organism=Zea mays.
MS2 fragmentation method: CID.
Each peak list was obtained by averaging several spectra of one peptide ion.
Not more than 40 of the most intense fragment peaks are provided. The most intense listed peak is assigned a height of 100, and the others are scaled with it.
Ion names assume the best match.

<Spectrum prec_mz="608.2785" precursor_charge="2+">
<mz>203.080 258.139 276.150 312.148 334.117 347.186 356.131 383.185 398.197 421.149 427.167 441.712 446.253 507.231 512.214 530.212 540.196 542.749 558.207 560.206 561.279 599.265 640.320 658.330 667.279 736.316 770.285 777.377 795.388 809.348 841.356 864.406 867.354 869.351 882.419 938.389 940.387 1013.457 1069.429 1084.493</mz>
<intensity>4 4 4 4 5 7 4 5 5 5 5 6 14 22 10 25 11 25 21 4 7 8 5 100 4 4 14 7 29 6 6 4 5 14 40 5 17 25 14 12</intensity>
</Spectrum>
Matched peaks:
y2+ 276.150
y3+ 347.186
y4+ 446.253
y5+ 561.279
y6+ 658.330
y7+ 795.388
y7++ 398.197
y8+ 882.419
y8++ 441.712
y9+ 1013.457
y9++ 507.231
y10+ 1084.493
y10++ 542.749
b2+ 203.080
b3+ 334.117
b4+ 421.149
b5+ 558.207
b7+ 770.285
b8+ 869.351
b9+ 940.387
b10+ 1069.429
y2-H2O+ 258.139
y6-H2O+ 640.320
y7-H2O+ 777.377
y8-H2O+ 864.406
b5-H2O+ 540.196
a5+ 530.212
a8+ 841.356
prec-H2O++ 599.265
int(PDV) 312.148
int(MSH) 356.131
int(PDVA) 383.185
int(AMSH) 427.167
ID: MAMSHPDVAEK [high]
Modifications: none; Matched intensity: 93%; Backbone bonds with an ion: 10 of 10